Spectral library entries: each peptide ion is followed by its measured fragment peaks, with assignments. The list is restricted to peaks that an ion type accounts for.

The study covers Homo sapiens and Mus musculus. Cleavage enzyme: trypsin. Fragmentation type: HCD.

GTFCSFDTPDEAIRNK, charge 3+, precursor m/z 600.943
120.081   100 "imm F"
129.102   7 "y1-H2O"
130.086   3 "y1-NH3"
131.081   17 "y2^2"
141.066   3 "b2-H2O"
147.113   7 "y1"
159.076   12 "b2"
207.113   11 "int(SF-CO)"
223.089   11 "int(FC-CO)"
235.107   7 "int(SF)"
251.085   11 "int(FC)"
263.102   6 "int(FD)"
288.134   8 "b3-H2O"
320.104   4 "int(FCS-H2O)"
338.117   5 "int(FCS)"
350.134   8 "int(SFD)"
364.152   3 "int(FDT)"
417.256   5 "y3"
451.184   3 "int(SFDT)"
453.141   4 "int(CSFD)"
463.242   3 "y8-NH3^2"
471.753   23 "y8^2"
522.281   16 "y9^2"
530.342   4 "y4"
570.787   2 "y10-H2O^2"
579.790   13 "y10^2"
644.317   3 "y11-H2O^2"
653.326   11 "y11^2"
687.833   3 "y12-H2O^2"
696.840   20 "y12^2"
730.423   10 "y6"
739.334   5 "y13-H2O^2"
748.347   22 "y13^2"
812.879   3 "y14-H2O^2"
821.878   10 "y14^2"
845.450   8 "y7"
924.483   3 "y8-H2O"
925.472   4 "y8-NH3"
942.499   66 "y8"
1043.549   13 "y9"
1158.573   15 "y10"
Certainty: confident